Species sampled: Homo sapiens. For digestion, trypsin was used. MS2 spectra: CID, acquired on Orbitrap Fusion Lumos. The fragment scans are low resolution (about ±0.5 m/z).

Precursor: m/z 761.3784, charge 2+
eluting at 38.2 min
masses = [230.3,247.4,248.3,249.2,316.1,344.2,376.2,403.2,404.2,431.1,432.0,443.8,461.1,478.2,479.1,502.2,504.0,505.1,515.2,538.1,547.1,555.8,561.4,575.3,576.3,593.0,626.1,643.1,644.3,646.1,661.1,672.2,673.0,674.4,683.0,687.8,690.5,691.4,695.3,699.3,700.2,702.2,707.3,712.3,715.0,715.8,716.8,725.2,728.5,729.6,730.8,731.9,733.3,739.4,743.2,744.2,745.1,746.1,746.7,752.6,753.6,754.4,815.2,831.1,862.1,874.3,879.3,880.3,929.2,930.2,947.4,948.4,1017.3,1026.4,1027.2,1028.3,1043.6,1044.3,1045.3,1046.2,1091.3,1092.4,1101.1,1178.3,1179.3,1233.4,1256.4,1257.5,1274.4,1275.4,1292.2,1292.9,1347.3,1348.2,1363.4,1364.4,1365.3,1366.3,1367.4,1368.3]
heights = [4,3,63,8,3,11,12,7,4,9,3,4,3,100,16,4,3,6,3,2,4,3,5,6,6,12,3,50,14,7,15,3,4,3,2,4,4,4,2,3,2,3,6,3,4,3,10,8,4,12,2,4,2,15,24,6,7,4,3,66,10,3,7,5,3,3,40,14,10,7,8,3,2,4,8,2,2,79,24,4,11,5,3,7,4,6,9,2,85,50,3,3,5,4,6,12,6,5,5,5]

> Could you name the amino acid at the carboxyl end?
Arginine, R.

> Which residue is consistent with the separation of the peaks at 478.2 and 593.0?
The observed gap, 114.8, agrees with the residue mass of aspartate (D), 115.0.

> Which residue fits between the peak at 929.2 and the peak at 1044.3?
The distance between the peaks is 115.1, which fits the residue mass of aspartate (D), 115.0.

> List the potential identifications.
(+229.16)-NSPDTANDGFVR (prob. 99%)

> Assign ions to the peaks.
478.2 y4; 593.0 y5; 879.3 y8; 1091.3 y10; 1178.3 y11; 344.2 b1; 431.1 b2; 643.1 b4; 815.2 b6; 929.2 b7; 1044.3 b8; 1347.3 b11; 461.1 y4-17; 626.1 b4-17; 1026.4 b8-18; 1027.2 b8-17; 316.1 a1; 752.6 parent-18^2+; 432.0 b2 13C; 479.1 y4 13C; 880.3 y8 13C; 1028.3 b8-17 13C; 1045.3 b8 13C; 1092.4 y10 13C; 1179.3 y11 13C; 1348.2 b11 13C

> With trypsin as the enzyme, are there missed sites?
No, none.

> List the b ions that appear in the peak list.
b1, b2, b4, b6, b7, b8 and b11.

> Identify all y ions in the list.
y4, y5, y8, y10 and y11.

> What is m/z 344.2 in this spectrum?
The ion b1 gives the peak at m/z 344.2; it corresponds to the first residue (N), charge 1+.